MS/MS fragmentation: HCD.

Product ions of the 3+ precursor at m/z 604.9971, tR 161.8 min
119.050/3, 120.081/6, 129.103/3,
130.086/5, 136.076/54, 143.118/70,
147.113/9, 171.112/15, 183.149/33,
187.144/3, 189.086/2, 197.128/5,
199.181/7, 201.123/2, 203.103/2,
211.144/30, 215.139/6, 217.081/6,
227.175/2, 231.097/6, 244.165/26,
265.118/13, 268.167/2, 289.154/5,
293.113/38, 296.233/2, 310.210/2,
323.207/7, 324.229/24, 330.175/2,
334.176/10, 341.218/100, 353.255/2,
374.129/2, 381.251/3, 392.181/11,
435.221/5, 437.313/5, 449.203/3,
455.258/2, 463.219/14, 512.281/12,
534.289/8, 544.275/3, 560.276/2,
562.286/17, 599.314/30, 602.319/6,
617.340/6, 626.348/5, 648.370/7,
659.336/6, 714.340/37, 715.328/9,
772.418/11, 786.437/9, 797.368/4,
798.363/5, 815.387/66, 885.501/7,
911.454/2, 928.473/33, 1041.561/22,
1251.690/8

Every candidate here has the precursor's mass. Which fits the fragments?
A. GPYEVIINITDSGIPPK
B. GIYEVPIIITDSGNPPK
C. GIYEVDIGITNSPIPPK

It's B: GIYEVPIIITDSGNPPK. The counts of b and y ions that match are 7 for A, 19 for B and 9 for C.

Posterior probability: 99%
Labelled peaks: 147.11 is y1 +K; 244.17 is y2 +P; 341.22 is y3 +P; 455.26 is y4 +N; 512.28 is y5 +G; 599.31 is y6 +S; 714.34 is y7 +D; 815.39 is y8 +T; 928.47 is y9 +I; 1041.56 is y10 +I; 1251.69 is y12 +PI; 626.35 is y12^2+; 171.11 is b2 +GI; 334.18 is b3 +Y; 463.22 is b4 +E; 562.29 is b5 +V; 659.34 is b6 +P; 772.42 is b7 +I; 885.50 is b8 +I; 129.10 is y1-H2O; 130.09 is y1-NH3; 323.21 is y3-H2O; 798.36 is y8-NH3; 617.34 is y12-H2O^2+; 544.28 is b5-H2O; 143.12 is a2; 435.22 is a4; 534.29 is a5; 183.15 is internal PI-CO; 187.14 is internal IT-CO; 189.09 is internal TD-CO; 197.13 is internal VP; 199.18 is internal II-CO; 211.14 is internal PI; 215.14 is internal IT; 217.08 is internal TD; 227.18 is internal II; 265.12 is internal YE-CO; 293.11 is internal YE; 310.21 is internal VPI; 324.23 is internal PII; 374.13 is internal DSGN; 392.18 is internal YEV; 437.31 is internal PIII; 136.08 is immonium Y